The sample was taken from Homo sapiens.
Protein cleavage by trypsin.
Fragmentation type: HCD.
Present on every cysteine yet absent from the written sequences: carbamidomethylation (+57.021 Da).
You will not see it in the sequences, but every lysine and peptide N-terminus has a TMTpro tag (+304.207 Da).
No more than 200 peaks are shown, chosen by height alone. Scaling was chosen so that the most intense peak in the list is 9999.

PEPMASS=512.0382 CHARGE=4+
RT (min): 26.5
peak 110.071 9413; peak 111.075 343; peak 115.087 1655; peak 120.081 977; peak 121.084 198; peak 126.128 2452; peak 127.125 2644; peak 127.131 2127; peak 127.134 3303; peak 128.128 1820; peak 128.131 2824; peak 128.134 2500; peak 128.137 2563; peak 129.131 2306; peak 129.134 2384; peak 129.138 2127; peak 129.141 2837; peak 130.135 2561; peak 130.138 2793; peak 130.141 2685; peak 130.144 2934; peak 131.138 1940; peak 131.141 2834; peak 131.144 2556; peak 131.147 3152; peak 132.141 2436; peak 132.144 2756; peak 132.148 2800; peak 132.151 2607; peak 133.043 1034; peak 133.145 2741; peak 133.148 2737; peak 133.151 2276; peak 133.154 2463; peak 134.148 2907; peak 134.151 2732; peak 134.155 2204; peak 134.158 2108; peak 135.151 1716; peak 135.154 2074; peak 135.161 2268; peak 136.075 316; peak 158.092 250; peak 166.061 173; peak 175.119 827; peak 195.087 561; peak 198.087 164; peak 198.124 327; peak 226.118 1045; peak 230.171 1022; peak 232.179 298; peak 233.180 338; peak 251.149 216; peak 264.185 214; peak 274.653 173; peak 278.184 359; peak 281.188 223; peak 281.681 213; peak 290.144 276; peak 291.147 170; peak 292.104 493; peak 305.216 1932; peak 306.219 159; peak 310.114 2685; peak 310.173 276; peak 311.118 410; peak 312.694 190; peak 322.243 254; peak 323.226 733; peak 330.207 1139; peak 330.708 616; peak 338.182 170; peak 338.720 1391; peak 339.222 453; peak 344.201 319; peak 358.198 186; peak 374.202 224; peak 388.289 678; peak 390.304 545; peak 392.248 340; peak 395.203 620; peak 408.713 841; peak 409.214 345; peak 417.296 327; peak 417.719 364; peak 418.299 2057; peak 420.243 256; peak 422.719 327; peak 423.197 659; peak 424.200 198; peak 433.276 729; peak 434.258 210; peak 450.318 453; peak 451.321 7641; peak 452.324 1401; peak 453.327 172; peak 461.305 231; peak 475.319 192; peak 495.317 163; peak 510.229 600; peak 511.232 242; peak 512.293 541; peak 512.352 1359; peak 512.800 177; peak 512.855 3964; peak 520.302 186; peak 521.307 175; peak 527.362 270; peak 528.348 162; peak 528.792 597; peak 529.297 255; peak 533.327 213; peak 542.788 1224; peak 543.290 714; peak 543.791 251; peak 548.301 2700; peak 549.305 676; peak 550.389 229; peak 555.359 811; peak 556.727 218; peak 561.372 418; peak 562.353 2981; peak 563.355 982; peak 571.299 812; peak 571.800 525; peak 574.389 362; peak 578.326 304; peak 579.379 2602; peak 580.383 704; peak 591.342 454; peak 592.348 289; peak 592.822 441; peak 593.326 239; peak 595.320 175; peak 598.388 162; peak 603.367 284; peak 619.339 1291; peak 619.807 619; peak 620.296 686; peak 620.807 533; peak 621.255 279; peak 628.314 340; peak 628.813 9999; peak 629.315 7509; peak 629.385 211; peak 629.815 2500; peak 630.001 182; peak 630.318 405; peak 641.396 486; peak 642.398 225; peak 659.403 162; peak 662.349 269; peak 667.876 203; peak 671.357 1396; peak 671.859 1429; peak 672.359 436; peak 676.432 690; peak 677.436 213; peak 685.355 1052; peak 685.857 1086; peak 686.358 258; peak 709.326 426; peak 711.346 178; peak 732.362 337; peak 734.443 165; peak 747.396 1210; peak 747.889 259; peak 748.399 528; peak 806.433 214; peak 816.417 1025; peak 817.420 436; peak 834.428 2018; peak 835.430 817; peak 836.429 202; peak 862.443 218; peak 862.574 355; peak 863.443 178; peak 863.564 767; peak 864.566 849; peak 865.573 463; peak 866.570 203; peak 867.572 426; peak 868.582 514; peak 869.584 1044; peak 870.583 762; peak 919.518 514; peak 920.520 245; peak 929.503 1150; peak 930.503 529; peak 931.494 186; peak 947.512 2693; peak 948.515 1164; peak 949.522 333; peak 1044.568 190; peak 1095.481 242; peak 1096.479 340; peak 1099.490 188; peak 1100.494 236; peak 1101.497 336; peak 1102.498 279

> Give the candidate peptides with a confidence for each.
QDAQSLHGDIPQK
Assignment confidence: high

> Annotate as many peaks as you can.
* 628.81 = b9²⁺
* 110.07 = immonium H
* 451.32 = y1
* 629.32 = b9²⁺ 13C
* 127.13 = tag reporter
* 131.15 = tag reporter
* 562.35 = y2-NH3
* 130.14 = tag reporter
* 134.15 = tag reporter
* 129.14 = tag reporter
* 131.14 = tag reporter
* 128.13 = tag reporter
* 132.15 = tag reporter
* 130.14 = tag reporter
* 132.14 = tag reporter
* 133.15 = tag reporter
* 133.15 = tag reporter
* 134.15 = tag reporter
* 548.30 = b2
* 947.51 = b6
* 130.14 = tag reporter
* 310.11 = int. HGD
* 127.13 = tag reporter
* 132.15 = tag reporter
* 579.38 = y2
* 128.14 = tag reporter
* 130.14 = tag reporter
* 131.14 = tag reporter
* 128.13 = tag reporter
* 629.82 = b9²⁺ 13C2
* 133.15 = tag reporter
* 126.13 = tag reporter
* 132.14 = tag reporter
* 129.13 = tag reporter
* 129.13 = tag reporter
* 133.15 = tag reporter
* 135.16 = tag reporter
* 134.16 = tag reporter
* 127.13 = tag reporter
* 129.14 = tag reporter
* 134.16 = tag reporter
* 135.15 = tag reporter
* 834.43 = b5
* 131.14 = tag reporter
* 305.22 = intact tag
* 128.13 = tag reporter
* 135.15 = tag reporter
* 452.32 = y1 13C
* 338.72 = y3²⁺
* 619.34 = b3
* 542.79 = b7²⁺
* 747.40 = b4
* 948.52 = b6 13C
* 929.50 = b6-H2O
* 330.21 = y3-NH3²⁺
* 685.86 = b10²⁺ 13C
* 685.36 = b10²⁺
* 226.12 = int. PQ
* 816.42 = b5-H2O
* 563.36 = y2-NH3 13C
* 835.43 = b5 13C
* 571.30 = b8²⁺
* 433.28 = b1
* 543.29 = b7²⁺ 13C
* 580.38 = y2 13C
* 676.43 = y3
* 620.30 = b9-NH3²⁺
* 549.31 = b2 13C
* 423.20 = int. LHGD
* 395.20 = int. SLHG
* 619.81 = b9-H2O²⁺
* 330.71 = y3-NH3²⁺ 13C
* 195.09 = int. HG
* 930.50 = b6-H2O 13C
* 748.40 = b4 13C
* 571.80 = b8²⁺ 13C
* 919.52 = a6
* 591.34 = a3
* 339.22 = y3²⁺ 13C
* 817.42 = b5-H2O 13C
* 561.37 = y2-H2O
* 311.12 = int. HGD 13C
* 630.32 = b9²⁺ 13C3
* 111.08 = immonium H 13C
* 949.52 = b6 13C2
* 198.12 = int. PQ-CO
* 592.35 = a3 13C
* 686.36 = b10²⁺ 13C2
* 543.79 = b7²⁺ 13C2
* 920.52 = a6 13C
* 251.15 = int. LH
* 806.43 = a5
* 281.68 = y2-NH3²⁺
* 677.44 = y3 13C
* 836.43 = b5 13C2
* 424.20 = int. LHGD 13C
* 520.30 = a2
* 453.33 = y1 13C2
* 338.18 = int. SLH
* 659.40 = y3-NH3
* 306.22 = intact tag 13C

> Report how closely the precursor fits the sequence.
Calculated m/z 512.0372 implies an error of +1.9 ppm.